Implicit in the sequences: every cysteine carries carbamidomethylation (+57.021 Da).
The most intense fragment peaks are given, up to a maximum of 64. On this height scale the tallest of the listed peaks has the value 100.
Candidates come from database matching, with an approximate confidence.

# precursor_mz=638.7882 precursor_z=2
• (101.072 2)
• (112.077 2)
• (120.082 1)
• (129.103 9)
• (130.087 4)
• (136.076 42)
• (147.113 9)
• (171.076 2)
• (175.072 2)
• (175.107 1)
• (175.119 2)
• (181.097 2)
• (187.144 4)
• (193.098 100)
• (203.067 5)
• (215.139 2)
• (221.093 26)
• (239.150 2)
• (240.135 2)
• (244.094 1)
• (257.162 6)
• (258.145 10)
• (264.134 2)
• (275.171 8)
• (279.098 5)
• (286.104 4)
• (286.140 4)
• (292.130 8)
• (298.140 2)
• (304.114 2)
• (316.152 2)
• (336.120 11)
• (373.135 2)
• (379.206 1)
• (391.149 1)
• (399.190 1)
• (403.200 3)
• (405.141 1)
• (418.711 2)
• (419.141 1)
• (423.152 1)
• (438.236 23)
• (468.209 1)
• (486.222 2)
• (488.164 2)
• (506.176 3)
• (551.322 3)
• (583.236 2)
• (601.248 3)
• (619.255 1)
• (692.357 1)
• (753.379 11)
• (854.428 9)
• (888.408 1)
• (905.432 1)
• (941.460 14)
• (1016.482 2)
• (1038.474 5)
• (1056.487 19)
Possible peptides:
1. GYDSTDSIYQK [99%]
Elemental formula: C55H81N13O22
Precursor mass error: -0.1 ppm
Measured neutral mass: 1275.562 Da
Stretches of unproven order: G1-Y2, D6-S7
Fragment annotation: {"a2": 193.098, "immonium Y": 136.076, "b2": 221.093, "y3": 438.236, "y9": 1056.487, "y8": 941.460, "b3": 336.120, "y6": 753.379, "y2-NH3": 258.145, "y7": 854.428, "y1": 147.113, "y1-H2O": 129.103, "y2": 275.171, "internal YQ": 292.130, "y2-H2O": 257.162, "internal YD": 279.098, "y9-H2O": 1038.474, "internal DS": 203.067, "y1-NH3": 130.087, "internal DST-H2O": 286.104, "y4": 551.322, "internal DSI-H2O": 298.140, "internal DSI": 316.152, "internal DST": 304.114, "internal DS-CO": 175.072, "immonium Q": 101.072, "internal YQ-CO": 264.134, "y7-H2O++": 418.711, "internal STDS": 391.149, "internal DSTD": 419.141, "b4": 423.152, "b4-H2O": 405.141}

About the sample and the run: The sample originates from Sordaria macrospora. Mycelium ground in liquid nitrogen, lysed, SDS-denatured; biotinylated proteins enriched on Strep-Tactin Sepharose, short SDS-PAGE, in-gel trypsin digest, C18 StageTips; nanoLC C18 50 cm, Q Exactive HF, HCD, label-free quantification (MaxQuant). Digestion enzyme: trypsin. The mass spectrometer used for acquisition was Q Exactive HF. Fragment m/z values are singly charged equivalents where a charge could be assigned, and as recorded otherwise.